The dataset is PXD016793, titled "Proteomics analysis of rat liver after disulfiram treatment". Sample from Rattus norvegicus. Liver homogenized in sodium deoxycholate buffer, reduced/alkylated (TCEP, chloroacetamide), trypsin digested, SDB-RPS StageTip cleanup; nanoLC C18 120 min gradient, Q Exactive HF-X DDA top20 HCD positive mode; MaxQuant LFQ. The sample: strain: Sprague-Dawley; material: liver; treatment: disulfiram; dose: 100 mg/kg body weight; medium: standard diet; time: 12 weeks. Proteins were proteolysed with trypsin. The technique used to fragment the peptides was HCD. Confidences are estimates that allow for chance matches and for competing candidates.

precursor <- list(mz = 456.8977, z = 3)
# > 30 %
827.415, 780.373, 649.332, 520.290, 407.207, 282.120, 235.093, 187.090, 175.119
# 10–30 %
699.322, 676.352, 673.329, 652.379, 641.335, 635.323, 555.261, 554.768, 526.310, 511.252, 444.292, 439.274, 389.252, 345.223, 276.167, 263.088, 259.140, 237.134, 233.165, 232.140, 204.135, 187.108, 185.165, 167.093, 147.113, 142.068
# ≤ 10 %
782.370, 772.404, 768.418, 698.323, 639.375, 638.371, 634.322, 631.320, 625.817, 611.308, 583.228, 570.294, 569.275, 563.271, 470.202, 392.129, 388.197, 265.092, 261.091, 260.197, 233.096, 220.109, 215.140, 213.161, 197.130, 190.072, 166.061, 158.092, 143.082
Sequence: FLSH[+57.0215]WDHITR
P(correct): 0.90
Mods: carbamidomethylation on H4; Explained intensity: 22%; Backbone bonds with an ion: 9 of 9; Source protein: Enoyl-CoA hydratase, mitochondrial (Echs1, P14604); Protein positions: 116-125; Protein's organism: Rattus norvegicus
Matched peaks:
y1 175.119
y6 827.415
a2 233.165
y4 526.310
y8++ 554.768
y2 276.167
y5 641.335
y2-NH3 259.140
y3 389.252
y7++ 511.252
y1-NH3 158.092
y9++ 611.308
SH[+57.0215]WD internal 583.228